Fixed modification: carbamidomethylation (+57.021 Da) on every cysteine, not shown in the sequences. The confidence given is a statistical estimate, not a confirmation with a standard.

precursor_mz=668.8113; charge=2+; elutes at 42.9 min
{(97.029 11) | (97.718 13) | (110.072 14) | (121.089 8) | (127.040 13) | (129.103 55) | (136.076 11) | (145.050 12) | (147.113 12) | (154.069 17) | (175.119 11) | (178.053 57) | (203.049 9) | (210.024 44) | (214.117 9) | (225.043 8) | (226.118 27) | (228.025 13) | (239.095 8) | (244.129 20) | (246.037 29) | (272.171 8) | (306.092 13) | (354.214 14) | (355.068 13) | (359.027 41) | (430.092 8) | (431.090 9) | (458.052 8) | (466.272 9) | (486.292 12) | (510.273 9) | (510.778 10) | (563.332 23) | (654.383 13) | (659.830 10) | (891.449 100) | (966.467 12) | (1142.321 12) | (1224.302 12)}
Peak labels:
175.119,y1
203.049,b1
272.171,y2
466.272,y4
510.273,y9^2
510.778,y9^2 M+1
563.332,y5
891.449,y8
Best hit: [Acetyl]-CDKPACPPPPR
ID confidence: high, 99%
Other possibilities: none in contention
Chemical formula: C56H89N17O17S2
Intensity explained: 24%
Bond coverage: 7 of 10
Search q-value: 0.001
Protein match: Uncharacterized protein, isoform A (Dmel\CG46298, A0A384TPA0)
Location: 2-12
Taxon: Drosophila melanogaster
Measured neutral mass: 1335.608 Da

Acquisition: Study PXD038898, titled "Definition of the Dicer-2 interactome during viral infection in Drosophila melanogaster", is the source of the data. The origin of the sample is Drosophila melanogaster. The sample: material: whole adult flies; extract: anti-GFP immunoprecipitate. Protein digestion was performed with trypsin. The spectra were recorded on Q Exactive.